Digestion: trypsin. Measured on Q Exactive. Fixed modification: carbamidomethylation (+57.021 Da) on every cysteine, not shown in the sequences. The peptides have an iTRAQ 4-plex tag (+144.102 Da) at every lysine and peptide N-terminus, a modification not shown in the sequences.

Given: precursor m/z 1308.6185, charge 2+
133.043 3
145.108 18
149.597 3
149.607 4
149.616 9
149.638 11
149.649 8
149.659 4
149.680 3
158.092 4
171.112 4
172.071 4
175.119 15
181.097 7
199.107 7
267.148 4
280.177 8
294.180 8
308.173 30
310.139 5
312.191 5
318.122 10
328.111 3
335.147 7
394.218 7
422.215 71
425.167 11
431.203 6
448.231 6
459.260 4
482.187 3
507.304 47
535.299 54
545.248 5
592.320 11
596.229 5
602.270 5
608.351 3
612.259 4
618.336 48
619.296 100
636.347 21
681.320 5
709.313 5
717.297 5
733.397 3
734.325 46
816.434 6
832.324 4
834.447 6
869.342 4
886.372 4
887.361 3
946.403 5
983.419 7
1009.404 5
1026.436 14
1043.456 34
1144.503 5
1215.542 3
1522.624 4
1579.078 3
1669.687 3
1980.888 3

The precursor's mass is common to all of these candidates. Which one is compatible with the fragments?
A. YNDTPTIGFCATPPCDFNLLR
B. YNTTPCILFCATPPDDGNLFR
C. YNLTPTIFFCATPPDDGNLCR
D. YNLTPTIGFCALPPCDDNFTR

Select C (YNLTPTIFFCATPPDDGNLCR).

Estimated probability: 0.99
Marked peaks: 133.043 -> imm(C(cam)) | 145.108 -> cleaved tag | 158.092 -> y1-NH3 | 171.112 -> int. TP-CO | 172.071 -> int. GN | 175.119 -> y1 | 181.097 -> int. TP-H2O | 199.107 -> int. TP | 280.177 -> a1 | 294.180 -> int. LTP-H2O | 308.173 -> b1 | 310.139 -> int. PPD | 312.191 -> int. LTP | 318.122 -> y2-NH3 | 328.111 -> int. PDD | 335.147 -> y2 | 394.218 -> a2 | 422.215 -> b2 | 425.167 -> int. PPDD | 431.203 -> y3-NH3 | 448.231 -> y3 | 459.260 -> int. PTIF | 482.187 -> int. PPDDG | 507.304 -> a3 | 535.299 -> b3 | 545.248 -> y4-NH3 | 596.229 -> int. PPDDGN | 602.270 -> y5-NH3 | 608.351 -> a4 | 612.259 -> int. PDDGNL | 618.336 -> b4-H2O | 619.296 -> y5 | 636.347 -> b4 | 717.297 -> y6-NH3 | 733.397 -> b5 | 734.325 -> y6 | 816.434 -> b6-H2O | 832.324 -> y7-NH3 | 834.447 -> b6 | 946.403 -> y8 | 1026.436 -> y9-NH3 | 1043.456 -> y9 | 1144.503 -> y10 | 1215.542 -> y11 | 1522.624 -> y13 | 1980.888 -> y17